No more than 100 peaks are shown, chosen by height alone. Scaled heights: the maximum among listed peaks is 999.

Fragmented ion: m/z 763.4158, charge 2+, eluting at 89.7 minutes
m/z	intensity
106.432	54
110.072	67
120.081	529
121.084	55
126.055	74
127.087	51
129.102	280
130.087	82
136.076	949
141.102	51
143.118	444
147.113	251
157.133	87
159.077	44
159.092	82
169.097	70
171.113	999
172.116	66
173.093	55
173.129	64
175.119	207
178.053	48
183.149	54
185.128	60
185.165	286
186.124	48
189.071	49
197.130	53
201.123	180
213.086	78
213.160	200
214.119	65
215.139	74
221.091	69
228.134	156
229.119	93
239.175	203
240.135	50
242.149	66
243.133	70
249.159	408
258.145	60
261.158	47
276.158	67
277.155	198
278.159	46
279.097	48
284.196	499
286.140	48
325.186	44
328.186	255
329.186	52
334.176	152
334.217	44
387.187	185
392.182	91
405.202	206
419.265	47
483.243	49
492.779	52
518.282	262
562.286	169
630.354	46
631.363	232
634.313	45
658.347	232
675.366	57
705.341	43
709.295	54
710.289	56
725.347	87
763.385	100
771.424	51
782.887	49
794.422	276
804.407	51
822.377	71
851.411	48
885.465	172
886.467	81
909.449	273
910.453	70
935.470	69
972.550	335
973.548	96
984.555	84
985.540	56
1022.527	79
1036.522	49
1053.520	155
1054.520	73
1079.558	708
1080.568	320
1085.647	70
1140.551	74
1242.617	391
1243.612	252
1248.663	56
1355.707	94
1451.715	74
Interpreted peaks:
147.113  y1 +K
276.158  y2 +E
405.202  y3 +E
518.282  y4 +I
631.363  y5 +L
794.422  y6 +Y
909.449  y7 +D
1022.527  y8 +L
1079.558  y9 +G
1242.617  y10 +Y
1355.707  y11 +L
171.113  b2 +VA
284.196  b3 +L
129.102  y1-18
130.087  y1-17
258.145  y2-18
387.187  y3-18
143.118  a2
157.133  int(AL-28)
185.128  int(AL)
201.123  int(LD-28)
215.139  int(IE-28)
221.091  int(YG)
229.119  int(LD)
243.133  int(IE)
249.159  int(LY-28)
277.155  int(LY)
279.097  int(DY)
286.140  int(GLD)
334.176  int(LYG)
392.182  int(LDY)
136.076  Imm-Y
172.116  b2 M+1
278.159  int(LY) M+1
910.453  y7 M+1
1080.568  y9 M+1
1243.612  y10 M+1
Candidate: VALYGLDYLIEEK
P(correct): 0.90
Competing matches: none found
Matched intensity: 59% | Bond coverage: 11 of 12 | Precursor neutral mass: 1524.817 Da

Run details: Recorded for this sample: organism: human gut metagenome; material: feces; clinical group: healthy; extract: protein fraction from sequential DNA/RNA/protein extraction, in-gel tryptic digest. Proteins were proteolysed with trypsin. Instrument of acquisition: Q Exactive HF.